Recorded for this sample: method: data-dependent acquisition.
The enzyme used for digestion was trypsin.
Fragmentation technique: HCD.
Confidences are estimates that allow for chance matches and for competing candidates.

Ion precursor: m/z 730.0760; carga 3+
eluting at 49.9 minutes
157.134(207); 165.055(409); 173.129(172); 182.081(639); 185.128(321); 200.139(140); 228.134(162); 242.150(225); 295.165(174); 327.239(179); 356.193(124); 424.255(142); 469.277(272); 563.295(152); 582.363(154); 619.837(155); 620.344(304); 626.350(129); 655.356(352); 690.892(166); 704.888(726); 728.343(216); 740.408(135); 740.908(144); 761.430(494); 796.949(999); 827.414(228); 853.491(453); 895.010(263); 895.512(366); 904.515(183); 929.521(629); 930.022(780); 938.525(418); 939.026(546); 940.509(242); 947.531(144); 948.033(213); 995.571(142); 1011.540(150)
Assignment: IAGINIPDHK[Acetyl]HAVIALTSIY
Estimated confidence: very high, 99%
Elemental formula: C101H162N26O28
Precursor error: +0.4 ppm
Cleavages seen: 12 of 19
Cleavage: one end was not made by the enzyme
Fragment assignments: a2 157.134; y1 182.081; b2 185.128; internal IN-CO 200.139; internal IN 228.134; b3 242.150; y2 295.165; internal AGIN 356.193; b5 469.277; b6 582.363; b11^2+ 619.837; b12^2+ 655.356; b13^2+ 704.888; internal PDHK[Acetyl]HA 728.343; b14^2+ 761.430; b15^2+ 796.949; b16^2+ 853.491; b17-H2O^2+ 895.010; b17-H2O^2+ isotope 895.512; b18-H2O^2+ 938.525; b18-NH3^2+ 939.026; b18^2+ 947.531; b18^2+ isotope 948.033